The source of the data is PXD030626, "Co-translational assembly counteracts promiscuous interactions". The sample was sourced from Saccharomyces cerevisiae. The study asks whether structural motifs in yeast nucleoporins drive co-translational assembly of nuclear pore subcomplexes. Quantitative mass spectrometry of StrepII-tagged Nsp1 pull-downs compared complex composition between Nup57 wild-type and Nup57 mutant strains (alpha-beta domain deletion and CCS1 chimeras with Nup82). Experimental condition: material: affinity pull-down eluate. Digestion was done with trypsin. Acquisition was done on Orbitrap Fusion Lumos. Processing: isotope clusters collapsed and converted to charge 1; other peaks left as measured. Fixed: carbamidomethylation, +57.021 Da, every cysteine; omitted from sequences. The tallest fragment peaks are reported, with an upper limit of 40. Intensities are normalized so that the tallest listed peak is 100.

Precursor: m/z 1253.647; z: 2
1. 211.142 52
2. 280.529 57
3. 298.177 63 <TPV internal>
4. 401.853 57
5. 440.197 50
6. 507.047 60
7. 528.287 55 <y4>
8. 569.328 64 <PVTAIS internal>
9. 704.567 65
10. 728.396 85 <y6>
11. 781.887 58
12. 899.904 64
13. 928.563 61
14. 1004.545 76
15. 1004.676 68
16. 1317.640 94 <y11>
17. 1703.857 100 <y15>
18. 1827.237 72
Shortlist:
  YGTPVTAISSVLFNNVDSIFAYK (60%)
Observed mass: 2505.279 Da